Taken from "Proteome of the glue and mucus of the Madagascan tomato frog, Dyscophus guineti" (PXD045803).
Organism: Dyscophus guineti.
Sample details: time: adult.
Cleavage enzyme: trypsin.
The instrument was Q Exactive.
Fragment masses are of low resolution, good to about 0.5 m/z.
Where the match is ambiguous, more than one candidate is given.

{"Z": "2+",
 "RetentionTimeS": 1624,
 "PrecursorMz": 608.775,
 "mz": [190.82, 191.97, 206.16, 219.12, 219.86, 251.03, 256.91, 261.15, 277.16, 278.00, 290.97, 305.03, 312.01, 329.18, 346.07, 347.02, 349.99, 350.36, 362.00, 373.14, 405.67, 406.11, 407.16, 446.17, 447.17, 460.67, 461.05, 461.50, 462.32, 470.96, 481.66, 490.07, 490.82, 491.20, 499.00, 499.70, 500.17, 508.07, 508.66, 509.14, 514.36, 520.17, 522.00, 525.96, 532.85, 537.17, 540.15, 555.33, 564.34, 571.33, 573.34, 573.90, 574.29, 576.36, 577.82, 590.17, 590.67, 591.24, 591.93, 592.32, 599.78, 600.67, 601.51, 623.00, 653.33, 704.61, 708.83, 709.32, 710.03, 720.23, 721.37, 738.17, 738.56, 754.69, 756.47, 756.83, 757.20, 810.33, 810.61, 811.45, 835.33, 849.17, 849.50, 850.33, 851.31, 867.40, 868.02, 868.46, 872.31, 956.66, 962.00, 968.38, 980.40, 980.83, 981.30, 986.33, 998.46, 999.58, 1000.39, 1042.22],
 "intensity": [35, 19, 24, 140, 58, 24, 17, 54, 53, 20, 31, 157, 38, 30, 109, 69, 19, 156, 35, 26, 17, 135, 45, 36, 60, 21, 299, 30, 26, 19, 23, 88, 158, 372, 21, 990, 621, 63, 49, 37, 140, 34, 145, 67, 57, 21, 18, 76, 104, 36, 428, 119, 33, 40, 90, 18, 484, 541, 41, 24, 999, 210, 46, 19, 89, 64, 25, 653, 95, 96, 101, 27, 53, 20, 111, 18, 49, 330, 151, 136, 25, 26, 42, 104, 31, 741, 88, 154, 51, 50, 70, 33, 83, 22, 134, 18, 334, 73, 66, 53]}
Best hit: AFMGTTFDNGR
How sure: 0.99
Also possible: n/a
Modified residues: none
Theoretical neutral mass: 1215.5343 Da
Matched intensity: 49%
Source protein: Galectin (A0AAU7BBE0)
Residues: 19-29
Measured neutral mass: 1215.535 Da
Marked peaks: b2 at 219.12, y3-NH3 at 329.18, y3 or y6-H2O^2 at 346.07, y9-H2O^2 at 490.82, y9^2 at 499.70, y10-H2O^2 at 564.34, y10^2 at 573.34, b6-H2O or y5-NH3 at 591.24, p-H2O^2 at 599.78, y6 at 709.32, b7 at 756.47, y7 at 810.33, y8-NH3 at 850.33, y8-NH3+i at 851.31, y8 at 867.40, b9-NH3 at 968.38, y9-H2O at 980.40, y9 at 998.46, y9+i at 999.58